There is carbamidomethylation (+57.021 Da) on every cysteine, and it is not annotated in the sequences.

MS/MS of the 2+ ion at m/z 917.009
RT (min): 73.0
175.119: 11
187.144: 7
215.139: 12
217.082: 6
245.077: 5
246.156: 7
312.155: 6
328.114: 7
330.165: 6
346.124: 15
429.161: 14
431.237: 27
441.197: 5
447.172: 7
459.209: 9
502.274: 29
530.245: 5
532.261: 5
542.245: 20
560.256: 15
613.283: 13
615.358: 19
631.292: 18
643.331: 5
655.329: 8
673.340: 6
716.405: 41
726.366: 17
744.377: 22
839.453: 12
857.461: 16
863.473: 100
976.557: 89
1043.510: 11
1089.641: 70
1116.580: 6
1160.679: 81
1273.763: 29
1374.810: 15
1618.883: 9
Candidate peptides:
1. ITDETLALLFTLAGQAR, confident
Molecular formula: C82H137N21O26 | Monoisotopic mass: 1832.0044 Da | Intensity explained: 91% | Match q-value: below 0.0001 | From protein: Glucose-6-phosphate isomerase (pgi, A0A367PP89) | Position in protein: 55-71
Fragment ions: y1 +R = 175.119; y2 +A = 246.156; y4 +GQ = 431.237; y5 +A = 502.274; y6 +L = 615.358; y7 +T = 716.405; y8 +F = 863.473; y9 +L = 976.557; y10 +L = 1089.641; y11 +A = 1160.679; y12 +L = 1273.763; y13 +T = 1374.810; y15 +DE = 1618.883; b2 +IT = 215.139; b3 +D = 330.165; b4 +E = 459.209; b5 +T = 560.256; b6 +L = 673.340; b7 +A = 744.377; b8 +L = 857.461; b3-H2O = 312.155; b4-H2O = 441.197; b5-H2O = 542.245; b6-H2O = 655.329; b7-H2O = 726.366; b8-H2O = 839.453; a2 = 187.144; a5 = 532.261; internal TD = 217.082; internal DE = 245.077; internal TDE-H2O = 328.114; internal TDE = 346.124; internal TDET = 447.172

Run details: This one is from Cupriavidus necator H16. Sample details: strain: H16 (DSM 428); genome: GCA_000009285.2; material: whole cells; setting: chemostat steady state; medium: minimal medium, ammonium limitation (fructose carbon source); dilution rate: 0.20 per hour. Digest: trypsin. Note that the data were acquired on Q Exactive HF with HCD fragmentation.